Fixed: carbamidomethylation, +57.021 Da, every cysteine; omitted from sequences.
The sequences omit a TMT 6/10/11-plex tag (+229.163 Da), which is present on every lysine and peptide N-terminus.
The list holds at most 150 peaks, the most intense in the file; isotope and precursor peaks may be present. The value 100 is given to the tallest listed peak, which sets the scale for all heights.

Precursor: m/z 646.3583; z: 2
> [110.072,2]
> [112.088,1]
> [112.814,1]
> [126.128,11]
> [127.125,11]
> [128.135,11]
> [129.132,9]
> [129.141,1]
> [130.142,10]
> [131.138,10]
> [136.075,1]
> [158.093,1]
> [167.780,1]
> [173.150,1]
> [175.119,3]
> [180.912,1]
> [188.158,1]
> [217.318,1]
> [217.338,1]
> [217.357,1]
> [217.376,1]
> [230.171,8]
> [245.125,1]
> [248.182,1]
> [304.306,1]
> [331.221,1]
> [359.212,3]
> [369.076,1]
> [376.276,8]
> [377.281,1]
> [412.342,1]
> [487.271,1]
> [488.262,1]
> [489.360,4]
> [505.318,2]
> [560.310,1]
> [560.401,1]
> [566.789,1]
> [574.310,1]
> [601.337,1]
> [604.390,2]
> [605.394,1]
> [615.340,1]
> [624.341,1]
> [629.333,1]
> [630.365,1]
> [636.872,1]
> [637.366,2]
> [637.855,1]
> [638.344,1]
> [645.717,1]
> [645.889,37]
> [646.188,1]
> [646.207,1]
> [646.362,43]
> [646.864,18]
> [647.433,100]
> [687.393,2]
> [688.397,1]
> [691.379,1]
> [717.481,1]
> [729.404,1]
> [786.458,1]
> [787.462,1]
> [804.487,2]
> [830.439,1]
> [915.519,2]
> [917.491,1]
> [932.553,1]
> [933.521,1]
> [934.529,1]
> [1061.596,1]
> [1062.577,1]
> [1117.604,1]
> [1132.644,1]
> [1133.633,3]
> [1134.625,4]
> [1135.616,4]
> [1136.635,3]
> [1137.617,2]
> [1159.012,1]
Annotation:
mz,ion
175.119,y1+ +R
691.379,y6+
933.521,y8+ +EL
359.212,b1+ +E
488.262,b2+ +E
601.337,b3+ +L
729.404,b4+ +Q
830.439,b5+ +T
917.491,b6+ +S
1117.604,b8+ +LS
158.093,y1-NH3+
245.125,y2-NH3+
786.458,y7-H2O+
331.221,a1+
637.366,parent-H2O++
637.855,parent-NH3++
646.362,parent++
112.088,imm. R-NH3
230.171,tag ion
126.128,reporter ion
127.125,reporter ion
128.135,reporter ion
129.132,reporter ion
129.141,reporter ion
130.142,reporter ion
131.138,reporter ion
646.864,parent++ 13C
787.462,y7-H2O+ 13C
934.529,y8+ 13C
Match: EELQTSLSR [secure]
Explained intensity: 43%
Bonds covered: 7 of 8
Observed mass: 1290.702 Da
Order not fixed by the main ion series: L7-S8
Likely also present: EQSIVEK, charge 2, m/z 645.89; its peaks: y1+ 376.276, y2+ 505.318, b3+ 574.310, y3+ 604.390, b4+ 687.393, y4+ 717.481

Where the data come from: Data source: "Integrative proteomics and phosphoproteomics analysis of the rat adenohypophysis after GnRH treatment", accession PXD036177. The sample originates from Rattus norvegicus. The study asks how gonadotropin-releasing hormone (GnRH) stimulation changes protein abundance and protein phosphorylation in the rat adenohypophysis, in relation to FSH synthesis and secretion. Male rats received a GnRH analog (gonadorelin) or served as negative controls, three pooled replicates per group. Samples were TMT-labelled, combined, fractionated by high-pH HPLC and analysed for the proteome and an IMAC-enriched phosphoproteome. The sample: material: adenohypophysis; multiplexed conditions: negative control and GnRH (gonadorelin) treated. Cleavage enzyme: trypsin. These are HCD spectra acquired on Q Exactive HF.